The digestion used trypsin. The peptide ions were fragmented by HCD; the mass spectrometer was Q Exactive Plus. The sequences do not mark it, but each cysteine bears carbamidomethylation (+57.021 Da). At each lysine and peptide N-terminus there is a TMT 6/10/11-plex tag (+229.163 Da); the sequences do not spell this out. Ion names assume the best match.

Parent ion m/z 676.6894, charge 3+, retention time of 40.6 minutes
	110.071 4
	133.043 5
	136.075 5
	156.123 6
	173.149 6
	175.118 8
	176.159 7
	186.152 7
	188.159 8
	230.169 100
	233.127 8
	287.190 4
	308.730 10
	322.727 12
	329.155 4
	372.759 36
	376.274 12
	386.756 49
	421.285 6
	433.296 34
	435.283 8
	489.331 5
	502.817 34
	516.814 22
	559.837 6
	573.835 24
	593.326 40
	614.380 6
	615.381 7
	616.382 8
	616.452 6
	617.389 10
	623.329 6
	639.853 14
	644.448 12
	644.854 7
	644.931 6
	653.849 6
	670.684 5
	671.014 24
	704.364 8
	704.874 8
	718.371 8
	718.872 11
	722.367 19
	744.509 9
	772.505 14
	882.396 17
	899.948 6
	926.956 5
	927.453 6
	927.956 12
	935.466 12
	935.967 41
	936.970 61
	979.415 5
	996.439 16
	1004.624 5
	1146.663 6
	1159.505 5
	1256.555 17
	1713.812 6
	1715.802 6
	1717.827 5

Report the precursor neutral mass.
The expression (m/z − 1.00728) × 3 evaluates to 2027.046 Da.

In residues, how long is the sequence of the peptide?
It has 11 residues.

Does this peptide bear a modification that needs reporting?
Negative.

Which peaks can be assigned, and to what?
376.274,y1
433.296,y2
593.326,y3
722.367,y4
882.396,y5
996.439,y6
1159.505,y7
1256.555,y8
287.190,b1
644.448,b2
322.727,b2++
772.505,b3
386.756,b3++
435.283,b4++
516.814,b5++
1146.663,b6
573.835,b6++
653.849,b7++
718.371,b8++
704.364,y4-H2O
979.415,y6-NH3
616.452,a2
744.509,a3
670.684,prec-H2O+++
671.014,prec-NH3+++
133.043,immonium C(cam)
136.075,immonium Y
230.169,whole tag
718.872,b8++ isotope

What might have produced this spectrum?
GKQPYNCECGK
Match probability: 0.99
Not ruled out: none close

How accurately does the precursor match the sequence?
Since the calculated m/z is 676.6918, the error works out to -3.6 ppm.

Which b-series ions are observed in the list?
b1, b2, b3, b4, b5, b6, b7 and b8.

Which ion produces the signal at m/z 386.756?
m/z 386.756 is assigned as b3++, that is, the first 3 residues (GKQ), charge 2+.